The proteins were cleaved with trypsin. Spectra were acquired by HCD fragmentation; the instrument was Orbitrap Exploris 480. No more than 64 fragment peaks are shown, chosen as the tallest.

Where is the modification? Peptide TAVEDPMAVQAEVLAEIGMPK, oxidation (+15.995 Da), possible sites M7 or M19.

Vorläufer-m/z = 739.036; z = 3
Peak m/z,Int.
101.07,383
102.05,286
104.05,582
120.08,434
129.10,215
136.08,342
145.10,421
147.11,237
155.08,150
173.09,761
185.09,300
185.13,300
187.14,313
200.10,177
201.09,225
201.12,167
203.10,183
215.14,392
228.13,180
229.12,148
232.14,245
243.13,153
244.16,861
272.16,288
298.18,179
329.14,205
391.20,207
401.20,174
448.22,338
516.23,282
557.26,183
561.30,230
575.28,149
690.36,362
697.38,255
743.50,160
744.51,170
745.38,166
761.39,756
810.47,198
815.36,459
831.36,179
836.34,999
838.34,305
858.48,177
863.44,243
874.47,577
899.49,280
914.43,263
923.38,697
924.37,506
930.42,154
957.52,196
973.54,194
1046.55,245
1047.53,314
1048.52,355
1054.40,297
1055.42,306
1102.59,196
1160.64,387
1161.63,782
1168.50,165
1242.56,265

Agreement with y(7) at 761.39, b(8) at 815.36 and y(8) at 874.47 is found for M19 but not for M7. Modification site M19, peptide TAVEDPMAVQAEVLAEIGM[Oxidation]PK.

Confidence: 0.99
Ions assigned: [(147.11, "y(1)"), (244.16, "y(2)"), (391.20, "y(3)"), (448.22, "y(4)"), (561.30, "y(5)"), (690.36, "y(6)"), (761.39, "y(7)"), (874.47, "y(8)"), (973.54, "y(9)"), (1102.59, "y(10)"), (173.09, "b(2)"), (272.16, "b(3)"), (401.20, "b(4)"), (516.23, "b(5)"), (815.36, "b(8)"), (914.43, "b(9)"), (1242.56, "b(12)"), (129.10, "y(1)-18"), (697.38, "y(7)-64"), (810.47, "y(8)-64"), (1048.52, "y(20)-18^2"), (155.08, "b(2)-18"), (145.10, "a(2)"), (329.14, "internal-QAE"), (101.07, "imm Q"), (102.05, "imm E"), (104.05, "imm M")]